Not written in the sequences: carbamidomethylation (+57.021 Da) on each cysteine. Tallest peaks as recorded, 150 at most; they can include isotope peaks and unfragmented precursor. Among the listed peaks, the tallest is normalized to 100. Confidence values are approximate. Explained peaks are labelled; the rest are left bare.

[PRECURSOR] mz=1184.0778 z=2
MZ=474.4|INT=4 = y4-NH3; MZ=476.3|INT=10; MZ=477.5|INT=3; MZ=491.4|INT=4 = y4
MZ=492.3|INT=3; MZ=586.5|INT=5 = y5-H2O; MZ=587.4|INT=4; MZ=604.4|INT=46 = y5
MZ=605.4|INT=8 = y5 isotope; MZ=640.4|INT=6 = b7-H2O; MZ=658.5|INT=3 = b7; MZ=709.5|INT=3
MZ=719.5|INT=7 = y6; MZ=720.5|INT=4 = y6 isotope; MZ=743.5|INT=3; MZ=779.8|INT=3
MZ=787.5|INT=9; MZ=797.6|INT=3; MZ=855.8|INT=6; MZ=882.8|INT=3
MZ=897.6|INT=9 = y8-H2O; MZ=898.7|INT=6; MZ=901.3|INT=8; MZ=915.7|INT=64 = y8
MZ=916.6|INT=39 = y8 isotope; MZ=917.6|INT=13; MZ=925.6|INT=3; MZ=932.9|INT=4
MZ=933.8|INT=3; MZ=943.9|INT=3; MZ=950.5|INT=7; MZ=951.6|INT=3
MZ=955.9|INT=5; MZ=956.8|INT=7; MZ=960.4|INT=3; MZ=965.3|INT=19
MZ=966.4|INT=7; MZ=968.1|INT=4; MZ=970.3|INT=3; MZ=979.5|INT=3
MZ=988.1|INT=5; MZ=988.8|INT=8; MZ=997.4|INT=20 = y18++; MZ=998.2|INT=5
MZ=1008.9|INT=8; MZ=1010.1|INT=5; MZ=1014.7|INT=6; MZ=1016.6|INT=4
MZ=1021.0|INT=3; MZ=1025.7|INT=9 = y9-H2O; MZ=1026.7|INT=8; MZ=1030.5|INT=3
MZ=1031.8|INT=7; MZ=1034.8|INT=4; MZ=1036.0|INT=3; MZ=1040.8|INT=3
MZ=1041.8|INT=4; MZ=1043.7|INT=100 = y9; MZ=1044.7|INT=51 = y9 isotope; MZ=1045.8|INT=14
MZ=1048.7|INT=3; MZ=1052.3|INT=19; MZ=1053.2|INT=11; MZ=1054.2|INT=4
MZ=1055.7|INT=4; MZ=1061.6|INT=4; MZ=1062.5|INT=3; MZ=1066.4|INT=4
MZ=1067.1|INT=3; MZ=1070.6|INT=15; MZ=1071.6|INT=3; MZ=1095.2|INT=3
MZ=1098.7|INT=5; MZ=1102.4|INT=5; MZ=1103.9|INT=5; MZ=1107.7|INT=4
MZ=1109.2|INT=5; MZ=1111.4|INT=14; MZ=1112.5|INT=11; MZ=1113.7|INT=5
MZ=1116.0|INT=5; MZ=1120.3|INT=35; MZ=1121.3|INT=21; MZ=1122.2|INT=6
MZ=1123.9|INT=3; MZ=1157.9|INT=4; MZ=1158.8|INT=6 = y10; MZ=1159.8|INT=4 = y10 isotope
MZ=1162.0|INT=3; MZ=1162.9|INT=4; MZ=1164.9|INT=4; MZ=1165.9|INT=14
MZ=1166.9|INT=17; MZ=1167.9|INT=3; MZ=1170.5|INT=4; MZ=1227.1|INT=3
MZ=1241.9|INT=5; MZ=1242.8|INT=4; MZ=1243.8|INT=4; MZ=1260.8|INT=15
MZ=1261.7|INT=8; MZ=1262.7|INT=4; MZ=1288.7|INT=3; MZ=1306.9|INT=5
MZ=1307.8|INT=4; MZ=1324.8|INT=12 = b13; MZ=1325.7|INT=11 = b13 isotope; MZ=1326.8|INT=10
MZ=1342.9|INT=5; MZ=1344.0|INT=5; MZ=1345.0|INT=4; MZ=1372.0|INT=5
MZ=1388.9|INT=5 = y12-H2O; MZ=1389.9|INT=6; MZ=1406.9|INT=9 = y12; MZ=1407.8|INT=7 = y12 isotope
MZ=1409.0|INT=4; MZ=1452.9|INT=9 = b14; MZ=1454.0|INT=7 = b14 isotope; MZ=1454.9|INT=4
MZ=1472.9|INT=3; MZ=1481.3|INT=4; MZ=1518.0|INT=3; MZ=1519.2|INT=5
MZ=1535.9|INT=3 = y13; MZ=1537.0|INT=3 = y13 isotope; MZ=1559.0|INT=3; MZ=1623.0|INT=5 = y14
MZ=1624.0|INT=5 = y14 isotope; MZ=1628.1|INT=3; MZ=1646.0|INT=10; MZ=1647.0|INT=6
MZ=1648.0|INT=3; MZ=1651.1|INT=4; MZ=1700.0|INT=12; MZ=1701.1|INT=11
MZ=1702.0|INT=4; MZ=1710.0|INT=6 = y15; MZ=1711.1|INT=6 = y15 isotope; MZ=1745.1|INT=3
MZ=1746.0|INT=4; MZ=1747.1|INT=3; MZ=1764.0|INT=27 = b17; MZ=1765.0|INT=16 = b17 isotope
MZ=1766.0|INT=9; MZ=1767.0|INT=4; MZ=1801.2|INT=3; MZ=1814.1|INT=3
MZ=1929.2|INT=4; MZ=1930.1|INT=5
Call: SISSPSVSSETM[+15.9949]DKPVDLSTRK
Confidence: 99%
Mods: oxidation on M12; Formula: C97H167N27O39S; Share of listed intensity explained: 43%; Bond coverage: 11 of 21; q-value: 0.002; Protein: E3 SUMO-protein ligase RanBP2 (RANBP2, P49792); Protein positions: 2802-2823

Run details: Sample origin: Homo sapiens. The study identifies proteins that co-immunoprecipitate with phosphorylated UPF1 (S1116), a key factor in nonsense-mediated mRNA decay, from HEK293T cells treated with okadaic acid. Immunoprecipitates were separated by SDS-PAGE and silver-stained bands were excised for analysis, alongside bands from what appears to be a negative control immunoprecipitation. Experimental condition: strain: HEK293T; material: cells; pre-treatment: okadaic acid 200 nM, 3 h; extract: immunoprecipitate, SDS-PAGE gel band, in-gel trypsin digest. Protease for the digest: trypsin. Instrument for these spectra: LTQ Orbitrap Elite. Fragment tolerance: 0.5 m/z.